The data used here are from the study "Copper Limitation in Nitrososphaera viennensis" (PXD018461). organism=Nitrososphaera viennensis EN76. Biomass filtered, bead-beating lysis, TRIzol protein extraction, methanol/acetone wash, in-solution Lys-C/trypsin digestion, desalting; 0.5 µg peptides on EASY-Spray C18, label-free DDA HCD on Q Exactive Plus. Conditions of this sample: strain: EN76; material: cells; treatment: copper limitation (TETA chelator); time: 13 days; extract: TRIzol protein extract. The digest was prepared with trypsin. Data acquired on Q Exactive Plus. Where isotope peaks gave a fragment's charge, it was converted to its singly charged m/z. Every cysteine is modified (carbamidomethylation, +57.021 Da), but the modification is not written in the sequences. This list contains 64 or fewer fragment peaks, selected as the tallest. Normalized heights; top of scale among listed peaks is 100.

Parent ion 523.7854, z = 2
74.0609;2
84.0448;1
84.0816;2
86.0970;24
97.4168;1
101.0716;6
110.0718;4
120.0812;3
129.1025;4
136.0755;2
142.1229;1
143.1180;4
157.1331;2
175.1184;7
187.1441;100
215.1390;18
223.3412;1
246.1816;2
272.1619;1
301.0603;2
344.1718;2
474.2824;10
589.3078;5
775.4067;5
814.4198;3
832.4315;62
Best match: TLGSVDIWR
Certainty: 99%
Alternative assignments: nothing close
Chemical formula: C47H75N13O14; Theoretical neutral mass: 1045.5556 Da; Precursor mass error: +0.6 ppm; Explained intensity: 87%; Backbone bonds with an ion: 5 of 8; Organism: Nitrososphaera viennensis; Precursor neutral mass: 1045.556 Da; Order taken from the database: T1-L2, S4-V5, I7-W8
Peak labels:
187.1441: a2
832.4315: y7
86.0970: imm(L/I)
215.1390: b2
474.2824: y3
175.1184: y1
589.3078: y4
775.4067: y6
814.4198: y7-18
344.1718: y2-17
74.0609: a1
272.1619: b3